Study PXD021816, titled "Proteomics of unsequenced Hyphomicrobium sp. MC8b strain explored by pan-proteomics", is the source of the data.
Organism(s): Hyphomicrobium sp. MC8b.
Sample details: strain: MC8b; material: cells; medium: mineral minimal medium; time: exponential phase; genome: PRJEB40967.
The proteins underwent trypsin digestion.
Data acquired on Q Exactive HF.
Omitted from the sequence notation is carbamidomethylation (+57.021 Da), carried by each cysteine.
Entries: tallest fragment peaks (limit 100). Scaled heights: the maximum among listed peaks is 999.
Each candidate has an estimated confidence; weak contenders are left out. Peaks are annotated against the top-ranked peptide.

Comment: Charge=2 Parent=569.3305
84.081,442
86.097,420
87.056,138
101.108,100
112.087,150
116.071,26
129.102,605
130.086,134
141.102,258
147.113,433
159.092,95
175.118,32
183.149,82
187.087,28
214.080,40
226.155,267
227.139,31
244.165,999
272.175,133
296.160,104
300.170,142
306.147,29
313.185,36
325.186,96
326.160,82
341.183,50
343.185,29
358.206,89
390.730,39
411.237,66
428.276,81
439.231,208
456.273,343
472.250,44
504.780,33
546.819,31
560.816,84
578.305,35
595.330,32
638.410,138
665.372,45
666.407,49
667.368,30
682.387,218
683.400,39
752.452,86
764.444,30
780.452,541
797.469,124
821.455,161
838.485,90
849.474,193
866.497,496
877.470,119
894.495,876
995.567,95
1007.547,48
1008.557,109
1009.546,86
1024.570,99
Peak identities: 147.113: y(1) +K; 244.165: y(2) +P; 358.206: y(3) +N; 472.250: y(4) +N; 682.387: y(6) +PL; 838.485: y(7) +R; 1024.570: y(8) +W; 300.170: b(2) +LW; 456.273: b(3) +R; 666.407: b(5) +PL; 780.452: b(6) +N; 390.730: b(6) 2+; 894.495: b(7) +N; 129.102: y(1)-H2O; 130.086: y(1)-NH3; 226.155: y(2)-H2O; 227.139: y(2)-NH3; 341.183: y(3)-NH3; 821.455: y(7)-NH3; 411.237: y(7)-NH3 2+; 1007.547: y(8)-NH3; 877.470: b(7)-NH3; 439.231: b(7)-NH3 2+; 272.175: a(2); 428.276: a(3); 638.410: a(5); 752.452: a(6); 866.497: a(7); 560.816: parent-NH3 2+; 325.186: int(PLN); 343.185: int(WR); 84.081: imm. K-NH3; 86.097: imm. L/I; 87.056: imm. N; 101.108: imm. K; 112.087: imm. R-NH3; 159.092: imm. W
Sequence: LWRPLNNPK [near certain]
Chemical formula: C53H84N16O12
Precursor mass error: +0.9 ppm
Share of listed intensity explained: 84%
Backbone bonds with an ion: 7 of 8
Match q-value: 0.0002
Measured neutral mass: 1136.646 Da